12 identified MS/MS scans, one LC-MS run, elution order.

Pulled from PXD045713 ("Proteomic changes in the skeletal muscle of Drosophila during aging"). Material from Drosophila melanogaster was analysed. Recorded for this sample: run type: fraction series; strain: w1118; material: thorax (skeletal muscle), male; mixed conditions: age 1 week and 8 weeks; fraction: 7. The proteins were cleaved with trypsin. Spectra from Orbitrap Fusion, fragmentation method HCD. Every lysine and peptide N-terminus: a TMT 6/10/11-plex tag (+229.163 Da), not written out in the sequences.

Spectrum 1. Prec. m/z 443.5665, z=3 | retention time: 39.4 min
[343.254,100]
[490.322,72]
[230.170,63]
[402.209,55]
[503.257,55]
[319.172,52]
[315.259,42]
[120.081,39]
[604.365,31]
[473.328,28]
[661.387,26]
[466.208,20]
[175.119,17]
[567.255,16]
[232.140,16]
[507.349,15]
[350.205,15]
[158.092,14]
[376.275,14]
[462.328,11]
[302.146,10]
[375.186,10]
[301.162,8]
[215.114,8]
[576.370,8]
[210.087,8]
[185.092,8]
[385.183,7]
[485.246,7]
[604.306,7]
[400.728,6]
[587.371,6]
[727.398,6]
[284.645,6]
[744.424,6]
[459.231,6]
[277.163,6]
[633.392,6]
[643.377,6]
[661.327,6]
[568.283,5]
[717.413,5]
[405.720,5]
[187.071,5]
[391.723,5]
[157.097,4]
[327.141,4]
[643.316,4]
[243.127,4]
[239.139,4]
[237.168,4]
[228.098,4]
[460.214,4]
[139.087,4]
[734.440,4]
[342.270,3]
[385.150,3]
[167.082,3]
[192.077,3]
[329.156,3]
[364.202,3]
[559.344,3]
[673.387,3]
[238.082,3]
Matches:
* IFNGTTM[+15.9949]SGR - 0.99
Calculated monoisotopic mass: 1327.6757 Da
Taxon: Drosophila melanogaster
Peak annotations: 343.254 -> b1 | 490.322 -> b2 | 230.170 -> whole tag | 402.209 -> y4-CH4SO | 503.257 -> y5-CH4SO | 319.172 -> y3 | 315.259 -> a1 | 120.081 -> imm(F) | 604.365 -> b3 | 661.387 -> b4 | 466.208 -> y4 | 175.119 -> y1 | 567.255 -> y5 | 232.140 -> y2 | 158.092 -> y1-NH3 | 462.328 -> a2 | 302.146 -> y3-NH3 | 301.162 -> y3-H2O | 215.114 -> y2-NH3 | 576.370 -> a3 | 604.306 -> y6-CH4SO | 744.424 -> b5-H2O | 633.392 -> a4 | 643.377 -> b4-H2O | 661.327 -> y7-CH4SO

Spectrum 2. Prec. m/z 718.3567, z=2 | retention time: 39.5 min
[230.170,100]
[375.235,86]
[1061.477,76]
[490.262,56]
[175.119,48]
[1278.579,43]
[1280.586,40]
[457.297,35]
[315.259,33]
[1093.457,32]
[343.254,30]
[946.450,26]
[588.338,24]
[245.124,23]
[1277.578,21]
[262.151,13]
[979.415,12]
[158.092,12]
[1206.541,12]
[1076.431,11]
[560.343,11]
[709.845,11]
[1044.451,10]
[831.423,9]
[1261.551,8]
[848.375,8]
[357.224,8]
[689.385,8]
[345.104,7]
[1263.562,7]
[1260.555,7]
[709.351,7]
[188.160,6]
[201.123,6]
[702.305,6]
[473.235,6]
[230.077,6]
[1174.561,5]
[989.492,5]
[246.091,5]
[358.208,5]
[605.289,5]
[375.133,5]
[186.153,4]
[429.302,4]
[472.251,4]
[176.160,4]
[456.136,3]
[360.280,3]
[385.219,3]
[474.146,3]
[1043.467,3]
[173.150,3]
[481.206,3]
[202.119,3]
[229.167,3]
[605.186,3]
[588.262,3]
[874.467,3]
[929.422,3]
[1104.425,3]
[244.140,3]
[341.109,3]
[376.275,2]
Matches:
* INMENDDISR - 0.99
Calculated monoisotopic mass: 1434.6976 Da
Peak annotations: 230.170 -> whole tag | 375.235 -> y3 | 1061.477 -> b7 | 490.262 -> y4 | 175.119 -> y1 | 457.297 -> b2 | 315.259 -> a1 | 1093.457 -> y9 | 343.254 -> b1 | 946.450 -> b6 | 588.338 -> b3 | 245.124 -> y2-NH3 | 262.151 -> y2 | 979.415 -> y8 | 158.092 -> y1-NH3 | 1076.431 -> y9-NH3 | 560.343 -> a3 | 709.845 -> precursor-NH3^2 | 1044.451 -> b7-NH3 | 831.423 -> b5 | 848.375 -> y7 | 357.224 -> y3-H2O | 345.104 -> int NDD | 709.351 -> precursor-H2O^2 | 201.123 -> int IS | 702.305 -> y6-NH3 | 473.235 -> y4-NH3 | 230.077 -> int ND | 1174.561 -> b8 | 246.091 -> int NM | 358.208 -> y3-NH3 | 605.289 -> y5 | 375.133 -> int NME | 429.302 -> a2 | 472.251 -> y4-H2O | 474.146 -> int ENDD | 1043.467 -> b7-H2O | 481.206 -> y8-H2O^2 | 588.262 -> y5-NH3 | 929.422 -> b6-NH3 | 244.140 -> y2-H2O

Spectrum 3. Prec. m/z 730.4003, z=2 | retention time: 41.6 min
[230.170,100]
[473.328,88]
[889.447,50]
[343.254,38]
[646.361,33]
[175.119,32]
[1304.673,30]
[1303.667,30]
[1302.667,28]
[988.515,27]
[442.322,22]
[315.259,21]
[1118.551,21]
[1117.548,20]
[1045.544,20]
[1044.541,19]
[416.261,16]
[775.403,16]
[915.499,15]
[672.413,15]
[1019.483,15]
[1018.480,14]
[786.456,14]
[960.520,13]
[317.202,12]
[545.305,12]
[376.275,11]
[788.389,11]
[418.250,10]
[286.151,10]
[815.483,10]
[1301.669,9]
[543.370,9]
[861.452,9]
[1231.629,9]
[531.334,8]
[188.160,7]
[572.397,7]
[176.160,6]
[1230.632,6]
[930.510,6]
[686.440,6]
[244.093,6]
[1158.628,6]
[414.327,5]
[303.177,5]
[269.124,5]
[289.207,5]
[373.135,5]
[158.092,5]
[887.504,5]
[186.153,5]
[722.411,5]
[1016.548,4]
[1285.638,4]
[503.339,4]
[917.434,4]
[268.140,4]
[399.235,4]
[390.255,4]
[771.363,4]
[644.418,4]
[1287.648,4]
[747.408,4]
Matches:
* LVTENEELQR - 0.99
Calculated monoisotopic mass: 1458.7881 Da
Peak annotations: 230.170 -> whole tag | 343.254 -> b1 | 175.119 -> y1 | 442.322 -> b2 | 315.259 -> a1 | 1118.551 -> y9+i | 1117.548 -> y9 | 1045.544 -> b7+i | 1044.541 -> b7 | 416.261 -> y3 | 915.499 -> b6 | 672.413 -> b4 | 1019.483 -> y8+i | 1018.480 -> y8 | 786.456 -> b5 | 545.305 -> y4 | 788.389 -> y6 | 286.151 -> y2-NH3 | 543.370 -> b3 | 414.327 -> a2 | 303.177 -> y2 | 373.135 -> int ENE | 158.092 -> y1-NH3 | 887.504 -> a6 | 1016.548 -> a7 | 917.434 -> y7 | 399.235 -> y3-NH3 | 771.363 -> y6-NH3 | 644.418 -> a4

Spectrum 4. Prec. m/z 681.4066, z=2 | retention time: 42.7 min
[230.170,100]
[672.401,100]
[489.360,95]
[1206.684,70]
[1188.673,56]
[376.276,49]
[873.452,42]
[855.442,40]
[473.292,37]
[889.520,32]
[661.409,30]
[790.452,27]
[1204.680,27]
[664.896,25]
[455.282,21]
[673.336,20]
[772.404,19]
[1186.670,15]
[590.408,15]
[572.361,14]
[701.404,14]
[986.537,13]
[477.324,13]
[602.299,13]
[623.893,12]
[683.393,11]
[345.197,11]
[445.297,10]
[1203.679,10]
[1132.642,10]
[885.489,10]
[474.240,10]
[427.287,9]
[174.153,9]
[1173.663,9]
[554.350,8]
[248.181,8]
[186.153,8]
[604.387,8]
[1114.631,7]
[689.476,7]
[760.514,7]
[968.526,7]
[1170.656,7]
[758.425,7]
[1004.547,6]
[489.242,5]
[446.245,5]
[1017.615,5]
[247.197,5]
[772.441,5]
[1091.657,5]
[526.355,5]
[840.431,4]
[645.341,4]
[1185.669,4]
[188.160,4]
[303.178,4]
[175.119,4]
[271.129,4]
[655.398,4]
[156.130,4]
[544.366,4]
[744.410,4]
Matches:
* DEQAVLTK - 0.99
Calculated monoisotopic mass: 1360.7968 Da
Taxon: Drosophila melanogaster
Peak annotations: 230.170 -> whole tag | 672.401 -> precursor-H2O^2 | 376.276 -> y1 | 673.336 -> b4 | 772.404 -> b5 | 590.408 -> y3 | 986.537 -> b7 | 477.324 -> y2 | 602.299 -> b3 | 345.197 -> b1 | 885.489 -> b6 | 474.240 -> b2 | 689.476 -> y4 | 760.514 -> y5 | 968.526 -> b7-H2O | 446.245 -> a2 | 1017.615 -> y7 | 645.341 -> a4 | 744.410 -> a5

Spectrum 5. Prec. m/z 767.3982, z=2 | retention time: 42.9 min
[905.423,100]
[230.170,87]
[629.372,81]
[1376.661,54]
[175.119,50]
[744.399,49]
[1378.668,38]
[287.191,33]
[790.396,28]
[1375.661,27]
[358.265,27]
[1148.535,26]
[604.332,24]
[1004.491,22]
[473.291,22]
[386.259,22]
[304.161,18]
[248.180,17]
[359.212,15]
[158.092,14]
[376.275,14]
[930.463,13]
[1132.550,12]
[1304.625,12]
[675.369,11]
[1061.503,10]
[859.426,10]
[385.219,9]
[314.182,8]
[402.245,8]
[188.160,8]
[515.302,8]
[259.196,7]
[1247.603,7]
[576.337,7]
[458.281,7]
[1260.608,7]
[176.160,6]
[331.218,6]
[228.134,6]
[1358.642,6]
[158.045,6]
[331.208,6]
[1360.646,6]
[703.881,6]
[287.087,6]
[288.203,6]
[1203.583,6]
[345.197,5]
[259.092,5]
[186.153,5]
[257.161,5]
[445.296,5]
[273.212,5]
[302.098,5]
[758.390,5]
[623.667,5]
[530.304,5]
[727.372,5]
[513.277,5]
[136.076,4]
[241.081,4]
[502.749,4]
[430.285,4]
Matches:
* GVSMADDVQAGVR - 0.99
Calculated monoisotopic mass: 1532.7820 Da
Peak annotations: 905.423 -> b7 | 230.170 -> whole tag | 629.372 -> y6 | 175.119 -> y1 | 744.399 -> y7 | 287.191 -> b1 | 790.396 -> b6 | 358.265 -> a2 | 1148.535 -> y11 | 604.332 -> b4 | 1004.491 -> b8 | 473.291 -> b3 | 386.259 -> b2 | 158.092 -> y1-NH3 | 930.463 -> y9 | 1132.550 -> b9 | 675.369 -> b5 | 1061.503 -> y10 | 859.426 -> y8 | 385.219 -> y4-NH3 | 314.182 -> y3-NH3 | 402.245 -> y4 | 259.196 -> a1 | 1247.603 -> y12 | 576.337 -> a4 | 1260.608 -> b11 | 228.134 -> int VQ | 331.208 -> y3 | 1203.583 -> b10 | 257.161 -> y2-NH3 | 445.296 -> a3 | 302.098 -> int ADD | 758.390 -> precursor-H2O^2 | 530.304 -> y5 | 727.372 -> y7-NH3 | 513.277 -> y5-NH3

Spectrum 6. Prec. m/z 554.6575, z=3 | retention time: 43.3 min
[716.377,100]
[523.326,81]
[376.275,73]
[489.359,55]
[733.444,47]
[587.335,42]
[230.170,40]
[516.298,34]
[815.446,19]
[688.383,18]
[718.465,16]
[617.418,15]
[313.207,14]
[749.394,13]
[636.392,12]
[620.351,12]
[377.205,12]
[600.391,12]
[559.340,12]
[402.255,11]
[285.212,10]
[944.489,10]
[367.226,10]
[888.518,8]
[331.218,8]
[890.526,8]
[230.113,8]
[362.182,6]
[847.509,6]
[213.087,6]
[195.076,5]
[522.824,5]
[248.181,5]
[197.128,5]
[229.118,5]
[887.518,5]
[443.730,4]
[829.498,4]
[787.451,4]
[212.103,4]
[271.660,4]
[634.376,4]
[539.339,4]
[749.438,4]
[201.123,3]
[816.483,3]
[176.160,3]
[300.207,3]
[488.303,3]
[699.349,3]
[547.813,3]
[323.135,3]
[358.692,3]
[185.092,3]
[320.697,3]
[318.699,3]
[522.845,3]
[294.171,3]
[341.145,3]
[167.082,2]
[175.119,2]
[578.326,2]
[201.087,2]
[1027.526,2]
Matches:
* TANAEVETQLK - 0.90
Calculated monoisotopic mass: 1660.9401 Da
Taxon: Drosophila melanogaster
Peak annotations: 716.377 -> b5 | 376.275 -> y1 | 489.359 -> y2 | 587.335 -> b4 | 230.170 -> whole tag | 516.298 -> b3 | 815.446 -> b6 | 688.383 -> a5 | 718.465 -> y4 | 617.418 -> y3 | 600.391 -> y3-NH3 | 559.340 -> a4 | 402.255 -> b2 | 944.489 -> b7 | 331.218 -> b1 | 230.113 -> int TQ | 847.509 -> y5 | 229.118 -> int EV | 829.498 -> y5-H2O | 787.451 -> a6 | 212.103 -> int TQ-H2O | 201.123 -> int EV-CO | 488.303 -> a3 | 699.349 -> b5-NH3 | 201.087 -> int AE | 1027.526 -> b8-H2O

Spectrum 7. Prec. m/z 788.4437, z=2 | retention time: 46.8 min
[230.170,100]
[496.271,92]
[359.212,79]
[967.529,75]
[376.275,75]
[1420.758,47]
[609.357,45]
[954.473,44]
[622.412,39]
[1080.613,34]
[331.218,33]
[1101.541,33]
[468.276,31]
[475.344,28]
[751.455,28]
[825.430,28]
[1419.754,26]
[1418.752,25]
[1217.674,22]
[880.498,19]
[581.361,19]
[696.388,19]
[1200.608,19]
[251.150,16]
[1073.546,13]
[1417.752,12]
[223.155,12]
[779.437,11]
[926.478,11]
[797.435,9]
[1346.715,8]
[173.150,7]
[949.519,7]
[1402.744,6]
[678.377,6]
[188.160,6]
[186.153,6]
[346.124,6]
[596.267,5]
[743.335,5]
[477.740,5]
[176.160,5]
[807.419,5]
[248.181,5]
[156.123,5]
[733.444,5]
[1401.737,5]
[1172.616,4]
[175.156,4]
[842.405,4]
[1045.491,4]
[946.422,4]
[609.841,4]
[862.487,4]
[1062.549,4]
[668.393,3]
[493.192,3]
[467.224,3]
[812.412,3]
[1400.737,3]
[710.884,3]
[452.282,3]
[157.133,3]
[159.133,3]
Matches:
* EHLSEEFVK - 0.99
Calculated monoisotopic mass: 1574.8710 Da
Taxon: Drosophila melanogaster
Peak annotations: 230.170 -> whole tag | 496.271 -> b2 | 359.212 -> b1 | 967.529 -> y6 | 376.275 -> y1 | 609.357 -> b3 | 954.473 -> b6 | 622.412 -> y3 | 1080.613 -> y7 | 331.218 -> a1 | 1101.541 -> b7 | 468.276 -> a2 | 475.344 -> y2 | 751.455 -> y4 | 825.430 -> b5 | 1217.674 -> y8 | 880.498 -> y5 | 581.361 -> a3 | 696.388 -> b4 | 1200.608 -> b8 | 251.150 -> int HL | 1073.546 -> a7 | 223.155 -> int HL-CO | 779.437 -> precursor-H2O^2 | 926.478 -> a6 | 797.435 -> a5 | 949.519 -> y6-H2O | 678.377 -> b4-H2O | 346.124 -> int SEE | 477.740 -> b6^2 | 807.419 -> b5-H2O | 733.444 -> y4-H2O | 1172.616 -> a8 | 862.487 -> y5-H2O | 668.393 -> a4 | 493.192 -> int SEEF | 467.224 -> int HLSE

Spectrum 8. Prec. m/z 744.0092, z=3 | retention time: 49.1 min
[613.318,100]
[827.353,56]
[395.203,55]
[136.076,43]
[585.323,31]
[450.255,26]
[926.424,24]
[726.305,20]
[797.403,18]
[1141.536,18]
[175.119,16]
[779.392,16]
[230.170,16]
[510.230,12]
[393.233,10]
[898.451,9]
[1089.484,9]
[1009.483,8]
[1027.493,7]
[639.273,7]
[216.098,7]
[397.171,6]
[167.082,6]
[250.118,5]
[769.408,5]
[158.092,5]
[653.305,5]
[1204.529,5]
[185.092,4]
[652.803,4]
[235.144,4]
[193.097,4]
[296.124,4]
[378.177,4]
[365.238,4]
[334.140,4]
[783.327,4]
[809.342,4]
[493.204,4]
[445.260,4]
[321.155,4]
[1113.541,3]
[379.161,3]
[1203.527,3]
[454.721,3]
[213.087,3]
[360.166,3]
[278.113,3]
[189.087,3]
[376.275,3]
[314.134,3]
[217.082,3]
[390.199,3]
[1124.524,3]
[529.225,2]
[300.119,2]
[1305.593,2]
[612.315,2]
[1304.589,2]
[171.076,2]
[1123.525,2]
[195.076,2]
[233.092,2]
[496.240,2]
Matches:
* YGYPSETNYVTSEDGYR - 0.95
Calculated monoisotopic mass: 2229.0065 Da
Peak annotations: 613.318 -> b3 | 827.353 -> y7 | 395.203 -> y3 | 136.076 -> imm(Y) | 585.323 -> a3 | 450.255 -> b2 | 926.424 -> y8 | 726.305 -> y6 | 797.403 -> b5 | 1141.536 -> b8 | 175.119 -> y1 | 779.392 -> b5-H2O | 230.170 -> whole tag | 510.230 -> y4 | 393.233 -> b1 | 1089.484 -> y9 | 1009.483 -> b7-H2O | 1027.493 -> b7 | 639.273 -> y5 | 216.098 -> int TN | 167.082 -> int PS-H2O | 250.118 -> int NY-CO | 769.408 -> a5 | 158.092 -> y1-NH3 | 1204.529 -> y10+i | 185.092 -> int PS | 296.124 -> int PSE-H2O | 378.177 -> y3-NH3 | 365.238 -> a1 | 493.204 -> y4-NH3 | 321.155 -> y2-NH3 | 1113.541 -> a8 | 379.161 -> int TNY | 1203.527 -> y10 | 278.113 -> int NY | 189.087 -> int TS | 314.134 -> int PSE | 217.082 -> int SE | 1124.524 -> b8-H2O+i | 529.225 -> int PSETN | 1305.593 -> b9+i | 1304.589 -> b9 | 171.076 -> int TS-H2O | 1123.525 -> b8-H2O

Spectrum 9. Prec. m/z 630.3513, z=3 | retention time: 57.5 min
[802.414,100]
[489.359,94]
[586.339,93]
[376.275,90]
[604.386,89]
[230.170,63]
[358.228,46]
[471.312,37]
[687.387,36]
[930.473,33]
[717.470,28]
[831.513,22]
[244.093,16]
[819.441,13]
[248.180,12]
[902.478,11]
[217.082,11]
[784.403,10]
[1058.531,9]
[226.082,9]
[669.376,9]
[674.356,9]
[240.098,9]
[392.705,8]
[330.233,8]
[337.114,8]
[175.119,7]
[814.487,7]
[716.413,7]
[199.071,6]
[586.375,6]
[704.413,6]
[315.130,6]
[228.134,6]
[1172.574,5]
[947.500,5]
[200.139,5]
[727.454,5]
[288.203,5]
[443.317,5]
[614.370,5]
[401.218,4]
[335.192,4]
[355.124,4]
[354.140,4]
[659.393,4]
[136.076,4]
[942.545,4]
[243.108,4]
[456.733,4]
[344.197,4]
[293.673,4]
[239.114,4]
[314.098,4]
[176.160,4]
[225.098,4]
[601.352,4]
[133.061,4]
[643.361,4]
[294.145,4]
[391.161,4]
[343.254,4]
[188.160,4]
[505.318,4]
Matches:
* QLDTDQQNLDLK - 0.99
Calculated monoisotopic mass: 1888.0308 Da
Taxon: Drosophila melanogaster
Peak annotations: 802.414 -> b5 | 489.359 -> y2 | 586.339 -> b3 | 376.275 -> y1 | 604.386 -> y3 | 230.170 -> whole tag | 358.228 -> b1 | 471.312 -> b2 | 687.387 -> b4 | 930.473 -> b6 | 717.470 -> y4 | 831.513 -> y5 | 244.093 -> int DQ | 902.478 -> a6 | 217.082 -> int DT | 784.403 -> b5-H2O | 1058.531 -> b7 | 669.376 -> b4-H2O | 330.233 -> a1 | 814.487 -> y5-NH3 | 199.071 -> int DT-H2O | 586.375 -> y3-H2O | 228.134 -> int NL | 1172.574 -> b8 | 200.139 -> int NL-CO | 443.317 -> a2 | 659.393 -> a4 | 942.545 -> y6-NH3 | 243.108 -> int QN

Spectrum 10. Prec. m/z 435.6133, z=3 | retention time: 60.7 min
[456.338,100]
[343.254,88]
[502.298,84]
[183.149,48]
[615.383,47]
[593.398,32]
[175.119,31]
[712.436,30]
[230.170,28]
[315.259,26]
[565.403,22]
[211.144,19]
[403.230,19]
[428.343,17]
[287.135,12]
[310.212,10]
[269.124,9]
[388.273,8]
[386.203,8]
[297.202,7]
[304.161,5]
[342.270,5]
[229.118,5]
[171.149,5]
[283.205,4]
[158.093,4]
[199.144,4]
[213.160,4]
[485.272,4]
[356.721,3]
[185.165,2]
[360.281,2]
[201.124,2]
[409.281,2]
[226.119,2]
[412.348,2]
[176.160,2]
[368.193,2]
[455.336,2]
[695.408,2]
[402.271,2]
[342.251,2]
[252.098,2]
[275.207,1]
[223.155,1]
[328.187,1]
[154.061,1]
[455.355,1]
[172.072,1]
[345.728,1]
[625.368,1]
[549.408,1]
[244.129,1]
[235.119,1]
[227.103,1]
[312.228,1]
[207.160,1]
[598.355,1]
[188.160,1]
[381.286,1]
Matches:
* LLHPIVVER - 0.99
Calculated monoisotopic mass: 1303.8179 Da
Taxon: Drosophila melanogaster
Peak annotations: 456.338 -> b2 | 343.254 -> b1 | 502.298 -> y4 | 183.149 -> int PI-CO | 615.383 -> y5 | 593.398 -> b3 | 175.119 -> y1 | 712.436 -> y6 | 230.170 -> whole tag | 315.259 -> a1 | 565.403 -> a3 | 211.144 -> int PI | 403.230 -> y3 | 428.343 -> a2 | 287.135 -> y2-NH3 | 310.212 -> int PIV | 386.203 -> y3-NH3 | 297.202 -> b3^2 | 304.161 -> y2 | 229.118 -> int VE | 171.149 -> int VV-CO | 158.093 -> y1-NH3 | 199.144 -> int VV | 213.160 -> int IV | 485.272 -> y4-NH3 | 356.721 -> y6^2 | 185.165 -> int IV-CO | 201.124 -> int VE-CO | 409.281 -> int PIVV | 695.408 -> y6-NH3 | 402.271 -> b5^2 | 328.187 -> int VVE | 345.728 -> b4^2 | 235.119 -> int HP | 312.228 -> int IVV | 598.355 -> y5-NH3

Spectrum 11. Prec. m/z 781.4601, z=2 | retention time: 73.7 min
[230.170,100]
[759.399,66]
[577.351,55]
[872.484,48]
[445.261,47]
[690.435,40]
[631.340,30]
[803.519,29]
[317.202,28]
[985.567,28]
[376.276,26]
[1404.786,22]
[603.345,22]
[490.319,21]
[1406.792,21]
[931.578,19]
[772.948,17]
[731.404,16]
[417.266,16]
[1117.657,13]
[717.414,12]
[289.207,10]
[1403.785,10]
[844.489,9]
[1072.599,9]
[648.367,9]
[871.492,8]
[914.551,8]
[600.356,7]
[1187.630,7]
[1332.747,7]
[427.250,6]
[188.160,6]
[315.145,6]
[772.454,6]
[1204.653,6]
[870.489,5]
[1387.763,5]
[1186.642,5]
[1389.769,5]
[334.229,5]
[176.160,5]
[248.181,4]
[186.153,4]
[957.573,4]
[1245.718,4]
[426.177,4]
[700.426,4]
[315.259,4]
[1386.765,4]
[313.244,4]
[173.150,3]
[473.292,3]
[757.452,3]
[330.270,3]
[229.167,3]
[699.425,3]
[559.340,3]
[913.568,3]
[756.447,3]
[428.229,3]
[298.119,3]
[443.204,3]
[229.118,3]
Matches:
* SQWQLLSNK - 0.99
Calculated monoisotopic mass: 1560.9030 Da
Taxon: Drosophila melanogaster
Peak annotations: 230.170 -> whole tag | 759.399 -> b4 | 577.351 -> y3 | 872.484 -> b5 | 445.261 -> b2 | 690.435 -> y4 | 631.340 -> b3 | 803.519 -> y5 | 317.202 -> b1 | 985.567 -> b6 | 376.276 -> y1 | 603.345 -> a3 | 490.319 -> y2 | 931.578 -> y6 | 772.948 -> precursor-NH3^2 | 731.404 -> a4 | 417.266 -> a2 | 1117.657 -> y7 | 289.207 -> a1 | 844.489 -> a5 | 1072.599 -> b7 | 914.551 -> y6-NH3 | 427.250 -> b2-H2O | 315.145 -> int QW | 772.454 -> precursor-H2O^2 | 1186.642 -> b8 | 957.573 -> a6 | 1245.718 -> y8 | 473.292 -> y2-NH3 | 559.340 -> y3-H2O | 913.568 -> y6-H2O | 428.229 -> int WQL | 443.204 -> int QWQ

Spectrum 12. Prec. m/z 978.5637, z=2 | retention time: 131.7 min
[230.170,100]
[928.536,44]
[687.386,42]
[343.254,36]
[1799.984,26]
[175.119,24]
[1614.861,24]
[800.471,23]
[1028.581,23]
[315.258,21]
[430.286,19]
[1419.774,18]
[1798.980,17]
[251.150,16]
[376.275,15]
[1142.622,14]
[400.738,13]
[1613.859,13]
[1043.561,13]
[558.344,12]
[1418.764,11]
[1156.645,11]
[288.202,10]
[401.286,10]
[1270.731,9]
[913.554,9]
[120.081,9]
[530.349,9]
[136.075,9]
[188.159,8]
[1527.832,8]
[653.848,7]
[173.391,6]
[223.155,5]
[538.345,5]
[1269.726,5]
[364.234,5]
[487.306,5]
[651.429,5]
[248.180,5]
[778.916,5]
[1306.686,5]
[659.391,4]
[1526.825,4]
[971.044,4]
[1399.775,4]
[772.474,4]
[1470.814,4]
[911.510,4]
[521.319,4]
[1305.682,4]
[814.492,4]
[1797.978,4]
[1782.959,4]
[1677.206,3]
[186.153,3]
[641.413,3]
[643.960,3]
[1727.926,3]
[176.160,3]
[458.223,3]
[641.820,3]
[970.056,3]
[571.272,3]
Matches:
* LSGAEIIDNYLHILR - 0.99
Calculated monoisotopic mass: 1955.1043 Da
Peak annotations: 230.170 -> whole tag | 928.536 -> y7 | 687.386 -> b5 | 343.254 -> b1 | 175.119 -> y1 | 1614.861 -> y14+i | 800.471 -> b6 | 1028.581 -> b8 | 315.258 -> a1 | 430.286 -> b2 | 1419.774 -> b11+i | 251.150 -> int LH | 1142.622 -> b9 | 1613.859 -> y14 | 1043.561 -> y8 | 558.344 -> b4 | 1418.764 -> b11 | 1156.645 -> y9 | 288.202 -> y2 | 401.286 -> y3 | 913.554 -> b7 | 530.349 -> a4 | 136.075 -> imm(Y) | 223.155 -> int LH-CO | 538.345 -> y4 | 1269.726 -> y10 | 364.234 -> int LHI | 487.306 -> b3 | 651.429 -> y5 | 1306.686 -> b10+i | 659.391 -> a5 | 1526.825 -> y13 | 772.474 -> a6 | 911.510 -> y7-NH3 | 521.319 -> y4-NH3 | 1305.682 -> b10 | 814.492 -> y6